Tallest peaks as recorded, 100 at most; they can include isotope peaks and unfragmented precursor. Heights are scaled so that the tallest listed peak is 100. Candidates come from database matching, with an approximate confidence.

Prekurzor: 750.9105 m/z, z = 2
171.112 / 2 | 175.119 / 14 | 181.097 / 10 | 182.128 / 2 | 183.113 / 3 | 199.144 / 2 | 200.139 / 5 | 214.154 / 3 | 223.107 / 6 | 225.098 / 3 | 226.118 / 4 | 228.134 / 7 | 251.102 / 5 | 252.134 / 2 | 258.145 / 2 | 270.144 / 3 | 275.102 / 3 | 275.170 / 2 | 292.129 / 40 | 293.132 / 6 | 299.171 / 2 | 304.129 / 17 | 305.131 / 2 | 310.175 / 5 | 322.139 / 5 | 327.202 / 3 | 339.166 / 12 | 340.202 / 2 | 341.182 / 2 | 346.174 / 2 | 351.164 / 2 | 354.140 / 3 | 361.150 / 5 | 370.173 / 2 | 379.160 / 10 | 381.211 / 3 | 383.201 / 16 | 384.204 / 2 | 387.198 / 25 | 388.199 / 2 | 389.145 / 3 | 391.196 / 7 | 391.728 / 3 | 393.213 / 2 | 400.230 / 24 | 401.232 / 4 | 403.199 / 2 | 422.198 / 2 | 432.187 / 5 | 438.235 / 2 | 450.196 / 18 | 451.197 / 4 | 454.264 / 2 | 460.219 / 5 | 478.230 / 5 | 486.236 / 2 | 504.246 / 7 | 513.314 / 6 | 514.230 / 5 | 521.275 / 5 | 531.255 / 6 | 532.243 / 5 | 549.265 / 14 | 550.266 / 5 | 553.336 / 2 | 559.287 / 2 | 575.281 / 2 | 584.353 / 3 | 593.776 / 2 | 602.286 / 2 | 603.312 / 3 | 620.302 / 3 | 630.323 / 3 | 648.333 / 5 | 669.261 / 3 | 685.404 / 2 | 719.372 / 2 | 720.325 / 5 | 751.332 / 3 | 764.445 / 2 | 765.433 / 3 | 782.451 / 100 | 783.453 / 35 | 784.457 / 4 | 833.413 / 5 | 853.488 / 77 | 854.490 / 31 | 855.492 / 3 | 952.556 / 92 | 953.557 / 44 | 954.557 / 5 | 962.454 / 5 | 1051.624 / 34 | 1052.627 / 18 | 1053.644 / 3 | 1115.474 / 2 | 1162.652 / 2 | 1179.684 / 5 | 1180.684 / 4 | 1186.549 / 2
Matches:
- ASYQVVAPTALPQR, very high
Mods: none; Molecular formula: C67H109N19O20; Monoisotopic mass: 1499.8096 Da; Precursor error: -2.1 ppm; Intensity explained: 81%; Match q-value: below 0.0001; Protein match: Excalibur calcium-binding domain-containing protein (SPO2968, Q5LP81); Location: 203-216; Protein's organism: Ruegeria pomeroyi; Precursor neutral mass: 1499.806 Da
Ions assigned:
| m/z | ion |
|---|---|
| 782.451 | y7 |
| 952.556 | y9 |
| 853.488 | y8 |
| 953.557 | y9 13C |
| 292.129 | internal-YQ |
| 783.453 | y7 13C |
| 1051.624 | y10 |
| 854.490 | y8 13C |
| 400.230 | y3 |
| 1052.627 | y10 13C |
| 450.196 | b4 |
| 304.129 | b3-H2O |
| 383.201 | y3-NH3 |
| 549.265 | b5 |
| 175.119 | y1 |
| 379.160 | internal-SYQ |
| 391.196 | internal-YQV |
| 228.134 | internal-QV |
| 531.255 | b5-H2O |
| 513.314 | y4 |
| 223.107 | internal-SY-CO |
| 293.132 | internal-YQ 13C |
| 954.557 | y9 13C2 |
| 251.102 | internal-SY |
| 200.139 | internal-QV-CO |
| 478.230 | internal-SYQV |
| 361.150 | internal-SYQ-H2O |
| 1179.684 | y11 |
| 532.243 | b5-NH3 |
| 550.266 | b5 13C |
| 648.333 | b6 |
| 432.187 | b4-H2O |
| 322.139 | b3 |
| 401.232 | y3 13C |
| 784.457 | y7 13C2 |
| 226.118 | internal-PQ |
| 1180.684 | y11 13C |
| 451.197 | b4 13C |
| 855.492 | y8 13C2 |
| 270.144 | internal-APT |
| 327.202 | internal-QVV |
| 584.353 | y5 |
| 630.323 | b6-H2O |
| 391.728 | y7++ |
| 171.112 | internal-VA |
| 685.404 | y6 |
| 1162.652 | y11-NH3 |
| 252.134 | internal-APT-H2O |
| 719.372 | b7 |
| 305.131 | b3-H2O 13C |
| 341.182 | internal-APTA |
| 764.445 | y7-H2O |
| 199.144 | internal-VV |
| 384.204 | y3-NH3 13C |

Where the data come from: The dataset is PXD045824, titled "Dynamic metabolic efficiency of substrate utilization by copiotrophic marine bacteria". The study covers Alteromonas macleodii and Ruegeria pomeroyi DSS-3. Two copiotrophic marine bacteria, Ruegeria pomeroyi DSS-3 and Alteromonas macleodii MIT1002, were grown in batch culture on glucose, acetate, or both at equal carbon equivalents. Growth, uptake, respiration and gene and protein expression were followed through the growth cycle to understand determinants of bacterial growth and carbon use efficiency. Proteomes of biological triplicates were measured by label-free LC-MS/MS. Protease used: trypsin. The mass spectrometer used for acquisition was Orbitrap Fusion.